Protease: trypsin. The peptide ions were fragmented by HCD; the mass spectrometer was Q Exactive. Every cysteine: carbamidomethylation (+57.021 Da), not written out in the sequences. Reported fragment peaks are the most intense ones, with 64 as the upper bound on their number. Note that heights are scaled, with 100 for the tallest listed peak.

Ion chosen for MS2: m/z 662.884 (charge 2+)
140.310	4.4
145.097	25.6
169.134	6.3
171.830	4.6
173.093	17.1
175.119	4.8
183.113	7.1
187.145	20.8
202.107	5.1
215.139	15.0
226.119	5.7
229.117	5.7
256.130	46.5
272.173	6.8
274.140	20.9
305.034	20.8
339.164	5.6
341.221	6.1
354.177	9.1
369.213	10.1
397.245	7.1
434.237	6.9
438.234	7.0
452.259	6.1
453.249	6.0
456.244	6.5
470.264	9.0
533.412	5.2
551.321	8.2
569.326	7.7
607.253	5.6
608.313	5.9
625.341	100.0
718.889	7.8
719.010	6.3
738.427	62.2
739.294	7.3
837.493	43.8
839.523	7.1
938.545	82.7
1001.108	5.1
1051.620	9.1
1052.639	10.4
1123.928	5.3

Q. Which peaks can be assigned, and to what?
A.
m/z 175.119: y1 +R
m/z 272.173: y2 +P
m/z 625.341: y5 +PQQ
m/z 738.427: y6 +L
m/z 837.493: y7 +V
m/z 938.545: y8 +T
m/z 1051.620: y9 +I
m/z 173.093: b2 +TA
m/z 274.140: b3 +T
m/z 608.313: y5-NH3
m/z 256.130: b3-H2O
m/z 369.213: b4-H2O
m/z 470.264: b5-H2O
m/z 569.326: b6-H2O
m/z 145.097: a2
m/z 187.145: internal-TI-CO
m/z 215.139: internal-TI
m/z 226.119: internal-PQ
m/z 354.177: internal-PQQ

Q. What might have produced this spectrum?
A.
1. TATITVLPQQPR (firm)

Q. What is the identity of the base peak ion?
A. m/z 625.341, ion y5, the last 5 residues (PQQPR), charge 1+.